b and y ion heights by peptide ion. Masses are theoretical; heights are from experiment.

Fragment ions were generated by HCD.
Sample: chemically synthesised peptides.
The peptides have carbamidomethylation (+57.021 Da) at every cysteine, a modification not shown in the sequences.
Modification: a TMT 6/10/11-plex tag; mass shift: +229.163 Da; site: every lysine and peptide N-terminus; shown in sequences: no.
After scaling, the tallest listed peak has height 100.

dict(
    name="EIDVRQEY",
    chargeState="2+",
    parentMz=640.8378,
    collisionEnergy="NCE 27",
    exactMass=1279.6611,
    peaks=[(182.081, 5, "y1"), (359.213, 7, "b1"), (421.750, 9, "b5++"), (472.297, 3, "b2"), (485.780, 3, "b6++"), (550.301, 16, "b7++"), (587.324, 100, "b3"), (595.283, 2, "y4"), (686.392, 6, "b4"), (694.352, 99, "y5"), (809.379, 3, "y6"), (842.493, 2, "b5"), (922.463, 5, "y7")]
)

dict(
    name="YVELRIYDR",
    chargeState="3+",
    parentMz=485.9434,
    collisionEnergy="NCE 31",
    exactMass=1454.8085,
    peaks=[(175.119, 31, "y1"), (290.146, 1, "y2"), (393.234, 6, "b1"), (418.243, 100, "y6++"), (445.768, 8, "b5++"), (453.209, 8, "y3"), (492.302, 11, "b2"), (502.311, 2, "b6++"), (532.298, 2, "y8++"), (566.293, 11, "y4"), (583.842, 4, "b7++"), (621.345, 52, "b3"), (641.356, 41, "b8++"), (734.429, 3, "b4")]
)

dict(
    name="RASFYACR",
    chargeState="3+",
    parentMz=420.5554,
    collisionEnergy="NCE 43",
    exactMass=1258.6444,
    peaks=[(175.119, 100, "y1"), (193.639, 26, "b1++"), (272.674, 13, "b3++"), (335.150, 23, "y2"), (346.208, 19, "b4++"), (386.271, 5, "b1"), (406.187, 63, "y3"), (427.740, 23, "b5++"), (463.258, 5, "b6++"), (569.250, 47, "y4"), (691.409, 11, "b4"), (716.318, 9, "y5"), (803.350, 9, "y6"), (854.472, 6, "b5"), (874.388, 9, "y7")]
)

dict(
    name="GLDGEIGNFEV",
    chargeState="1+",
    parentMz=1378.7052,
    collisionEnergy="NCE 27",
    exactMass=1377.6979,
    peaks=[(287.192, 3, "b1"), (400.276, 11, "b2"), (515.303, 100, "b3"), (572.324, 5, "b4"), (678.346, 2, "y6"), (701.367, 52, "b5"), (814.451, 52, "b6"), (864.410, 2, "y8"), (871.472, 19, "b7"), (985.515, 37, "b8"), (1132.584, 30, "b9"), (1261.626, 36, "b10")]
)

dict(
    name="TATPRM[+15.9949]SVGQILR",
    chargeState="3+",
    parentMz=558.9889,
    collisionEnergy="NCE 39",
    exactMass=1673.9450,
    peaks=[(175.119, 100, "y1"), (288.203, 7, "y2"), (331.218, 11, "b1"), (378.732, 30, "b5++"), (401.287, 7, "y3"), (402.255, 27, "b2"), (452.250, 2, "b6++"), (503.303, 72, "b3"), (529.346, 6, "y4"), (545.300, 3, "b8++"), (573.811, 9, "b9++"), (586.367, 54, "y5"), (586.832, 3, "y10++"), (600.355, 2, "b4"), (637.356, 3, "y11++"), (637.840, 28, "b10++"), (672.874, 3, "y12++"), (685.436, 35, "y6"), (694.382, 10, "b11++"), (750.924, 4, "b12++"), (756.457, 12, "b5"), (772.468, 29, "y7"), (919.503, 3, "y8")]
)

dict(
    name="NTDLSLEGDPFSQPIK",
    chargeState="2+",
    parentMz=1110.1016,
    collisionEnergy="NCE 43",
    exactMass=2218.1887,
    peaks=[(344.213, 27, "b1"), (376.276, 61, "y1"), (445.261, 11, "b2"), (489.360, 8, "y2"), (560.288, 100, "b3"), (586.413, 66, "y3"), (673.372, 22, "b4"), (714.471, 2, "y4"), (730.403, 1, "y11++"), (760.404, 31, "b5"), (801.503, 5, "y5"), (873.488, 9, "b6"), (948.572, 1, "y6"), (1002.531, 8, "b7"), (1045.624, 7, "y7"), (1059.552, 2, "b8"), (1174.579, 16, "b9")]
)

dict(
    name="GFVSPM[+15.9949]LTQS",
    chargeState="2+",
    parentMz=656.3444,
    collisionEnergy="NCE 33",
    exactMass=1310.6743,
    peaks=[(106.050, 2, "y1"), (234.108, 18, "y2"), (287.192, 2, "b1"), (335.156, 7, "y3"), (434.260, 11, "b2"), (533.328, 35, "b3"), (620.361, 100, "b4"), (692.328, 3, "y6"), (717.413, 2, "b5"), (864.449, 53, "b6"), (977.533, 16, "b7"), (1078.580, 10, "b8")]
)